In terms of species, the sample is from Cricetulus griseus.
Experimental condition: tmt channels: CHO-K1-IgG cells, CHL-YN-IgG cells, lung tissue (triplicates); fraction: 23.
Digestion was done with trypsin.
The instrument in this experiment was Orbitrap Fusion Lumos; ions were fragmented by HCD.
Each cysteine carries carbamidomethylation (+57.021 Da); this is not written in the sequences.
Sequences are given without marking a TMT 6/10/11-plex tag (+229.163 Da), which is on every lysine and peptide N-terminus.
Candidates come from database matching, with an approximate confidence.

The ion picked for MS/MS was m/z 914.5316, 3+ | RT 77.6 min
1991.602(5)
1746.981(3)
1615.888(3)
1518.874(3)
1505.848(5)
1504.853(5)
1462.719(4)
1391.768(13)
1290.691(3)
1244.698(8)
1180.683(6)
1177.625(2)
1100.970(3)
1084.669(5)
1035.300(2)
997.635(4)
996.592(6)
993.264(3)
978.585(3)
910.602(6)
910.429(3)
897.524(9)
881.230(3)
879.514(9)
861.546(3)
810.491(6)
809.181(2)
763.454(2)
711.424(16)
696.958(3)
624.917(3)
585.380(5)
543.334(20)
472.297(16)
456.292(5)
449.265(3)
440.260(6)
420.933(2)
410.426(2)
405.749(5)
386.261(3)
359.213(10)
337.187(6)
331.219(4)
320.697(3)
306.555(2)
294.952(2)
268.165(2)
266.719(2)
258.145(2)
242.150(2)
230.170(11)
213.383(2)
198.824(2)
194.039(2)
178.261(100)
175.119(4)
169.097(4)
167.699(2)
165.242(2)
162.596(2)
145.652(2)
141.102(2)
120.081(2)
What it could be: {"ELAPAVSVLQLFCSSPKPALR": 0.99}
Formula: C119[13C]8H211N29[15N]2O33S
Calculated mass: 2740.5715 Da
Error: +0.5 ppm
Intensity explained: 45%
Bonds covered: 15 of 20
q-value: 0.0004
Observed mass: 2740.573 Da
Order not shown by the fragments: P4-A5, L9-Q10, P16-K17, P18-L20
Peak assignments: [(120.08, "F immonium"), (175.12, "y(1)"), (230.17, "tag ion"), (258.15, "internal AVS"), (268.17, "internal PAV"), (331.22, "a(1)"), (359.21, "b(1)"), (456.29, "y(4)"), (472.30, "b(2)"), (543.33, "b(3)"), (711.42, "b(5)"), (810.49, "b(6)"), (879.51, "b(7)-18"), (897.52, "b(7)"), (910.60, "y(6)"), (978.59, "b(8)-18"), (996.59, "b(8)"), (997.64, "y(7)"), (1084.67, "y(8)"), (1244.70, "y(9)"), (1391.77, "y(10)"), (1504.85, "y(11)"), (1505.85, "y(11)+i"), (1615.89, "y(12)-17")]